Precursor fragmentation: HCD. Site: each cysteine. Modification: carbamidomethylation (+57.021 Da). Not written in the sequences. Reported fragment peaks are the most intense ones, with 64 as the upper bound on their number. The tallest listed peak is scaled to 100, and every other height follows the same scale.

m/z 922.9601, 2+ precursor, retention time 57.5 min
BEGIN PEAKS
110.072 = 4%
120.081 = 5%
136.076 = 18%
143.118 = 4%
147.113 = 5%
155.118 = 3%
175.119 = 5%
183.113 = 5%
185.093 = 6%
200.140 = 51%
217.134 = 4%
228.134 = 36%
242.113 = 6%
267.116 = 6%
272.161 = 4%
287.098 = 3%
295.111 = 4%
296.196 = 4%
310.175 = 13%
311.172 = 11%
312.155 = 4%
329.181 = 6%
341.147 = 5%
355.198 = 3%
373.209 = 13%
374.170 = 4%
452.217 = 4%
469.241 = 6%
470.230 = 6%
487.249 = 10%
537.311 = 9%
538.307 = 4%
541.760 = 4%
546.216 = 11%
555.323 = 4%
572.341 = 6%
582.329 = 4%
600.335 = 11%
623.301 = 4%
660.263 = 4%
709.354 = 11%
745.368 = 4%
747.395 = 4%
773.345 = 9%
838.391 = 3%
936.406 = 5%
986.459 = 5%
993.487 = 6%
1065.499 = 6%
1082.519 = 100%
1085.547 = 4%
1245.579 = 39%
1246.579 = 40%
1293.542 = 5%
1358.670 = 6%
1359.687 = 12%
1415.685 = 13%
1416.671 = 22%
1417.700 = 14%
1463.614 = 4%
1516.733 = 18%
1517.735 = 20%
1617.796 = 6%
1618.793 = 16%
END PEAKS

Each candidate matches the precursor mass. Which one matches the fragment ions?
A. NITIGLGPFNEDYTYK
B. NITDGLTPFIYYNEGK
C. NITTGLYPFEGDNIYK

Candidate C: NITTGLYPFEGDNIYK. Compare the matched b and y ions: 6 for A, 6 for B and 17 for C.

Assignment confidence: 99%
Annotated peaks:
y9: 1082.519
a2: 200.140
y10 13C: 1246.579
y10: 1245.579
b2: 228.134
b14-H2O: 1517.735
imm. Y: 136.076
y13: 1516.733
y2: 310.175
y12: 1415.685
int. ITTG: 373.209
int. PFEGD: 546.216
y6: 709.354
b3-H2O: 311.172
b6: 600.335
b5: 487.249
y4: 537.311
y14: 1617.796
b3: 329.181
y11: 1358.670
b5-NH3: 470.230
y9-NH3: 1065.499
a6: 572.341
b5-H2O: 469.241
imm. F: 120.081
y1: 147.113
b6-H2O: 582.329
int. PFEGDN: 660.263
y9++: 541.760
y10++: 623.301
int. TGL: 272.161
b3-NH3: 312.155
int. PFE: 374.170
int. GDN: 287.098
y7: 838.391